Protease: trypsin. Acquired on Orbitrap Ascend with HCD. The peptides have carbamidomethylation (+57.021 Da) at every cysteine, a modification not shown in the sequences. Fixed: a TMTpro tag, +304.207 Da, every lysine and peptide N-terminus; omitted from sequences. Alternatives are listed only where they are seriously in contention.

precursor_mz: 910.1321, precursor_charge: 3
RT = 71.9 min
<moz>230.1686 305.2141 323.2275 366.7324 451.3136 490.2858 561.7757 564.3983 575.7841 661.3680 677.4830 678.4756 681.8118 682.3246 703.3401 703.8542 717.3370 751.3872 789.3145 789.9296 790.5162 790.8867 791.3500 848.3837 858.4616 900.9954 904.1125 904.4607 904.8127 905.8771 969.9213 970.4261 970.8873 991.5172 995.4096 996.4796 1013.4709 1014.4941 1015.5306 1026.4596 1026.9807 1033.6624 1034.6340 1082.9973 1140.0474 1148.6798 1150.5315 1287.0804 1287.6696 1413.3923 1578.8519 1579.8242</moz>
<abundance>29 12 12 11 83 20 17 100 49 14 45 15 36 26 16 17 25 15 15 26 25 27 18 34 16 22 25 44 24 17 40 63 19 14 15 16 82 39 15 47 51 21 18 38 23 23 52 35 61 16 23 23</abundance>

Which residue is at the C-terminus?
Lysine (K).

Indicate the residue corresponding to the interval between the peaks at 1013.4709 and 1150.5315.
Gap of 137.0606 observed, consistent with residue mass 137.0589 for histidine (H).

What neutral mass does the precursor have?
(m/z − 1.00728) × 3 = 2727.374 Da.

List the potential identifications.
GQFNFDHPDAFDNELILK
Confidence: very high, 99%

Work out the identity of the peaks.
564.3983 is y(2); 451.3136 is y(1); 1013.4709 is b(6); 970.4261 is b(14)++ 13C; 1150.5315 is b(7); 575.7841 is b(7)++; 1026.4596 is b(15)++; 677.4830 is y(3); 904.4607 is precursor-NH3+++; 969.9213 is b(14)++; 1082.9973 is b(16)++; 681.8118 is b(9)++; 848.3837 is b(12)++; 790.8867 is b(11)++; 789.9296 is y(11)++; 717.3370 is b(10)++; 1578.8519 is y(11); 1148.6798 is y(7); 1033.6624 is y(6); 490.2858 is b(2); 996.4796 is b(6)-NH3; 858.4616 is y(12)++; 751.3872 is b(4); 305.2141 is intact tag

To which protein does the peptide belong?
Uridine-cytidine kinase 2 (UCK2, Q9BZX2, Homo sapiens), residues 79 to 96.

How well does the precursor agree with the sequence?
The theoretical m/z is 910.1457, which gives an error of -15.0 ppm.

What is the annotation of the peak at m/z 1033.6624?
Ion y(6) is the peak at m/z 1033.6624: the last 6 residues (NELILK), charge 1+.